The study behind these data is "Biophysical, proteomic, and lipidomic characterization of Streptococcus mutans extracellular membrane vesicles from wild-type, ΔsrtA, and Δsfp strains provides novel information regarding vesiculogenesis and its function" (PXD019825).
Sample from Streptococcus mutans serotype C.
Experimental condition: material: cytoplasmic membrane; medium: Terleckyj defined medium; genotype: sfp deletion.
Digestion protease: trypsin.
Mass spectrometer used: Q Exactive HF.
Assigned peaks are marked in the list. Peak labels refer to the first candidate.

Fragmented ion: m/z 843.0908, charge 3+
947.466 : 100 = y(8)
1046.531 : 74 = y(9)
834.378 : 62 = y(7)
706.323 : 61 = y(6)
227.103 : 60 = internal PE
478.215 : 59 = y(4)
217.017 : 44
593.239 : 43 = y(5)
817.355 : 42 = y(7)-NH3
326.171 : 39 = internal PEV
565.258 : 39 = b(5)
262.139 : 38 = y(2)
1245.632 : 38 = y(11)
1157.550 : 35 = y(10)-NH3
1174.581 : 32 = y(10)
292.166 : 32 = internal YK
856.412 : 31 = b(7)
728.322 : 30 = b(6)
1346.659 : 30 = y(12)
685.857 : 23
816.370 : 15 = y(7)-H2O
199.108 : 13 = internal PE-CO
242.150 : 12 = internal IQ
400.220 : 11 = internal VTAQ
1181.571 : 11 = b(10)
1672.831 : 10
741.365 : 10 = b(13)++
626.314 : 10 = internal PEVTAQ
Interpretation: SAYKDYKPEVTAQVIQLDSEDK [confident, 99%]
PTMs: none; Precursor mass error: +0.6 ppm; Protein's organism: Streptococcus mutans; Precursor neutral mass: 2526.251 Da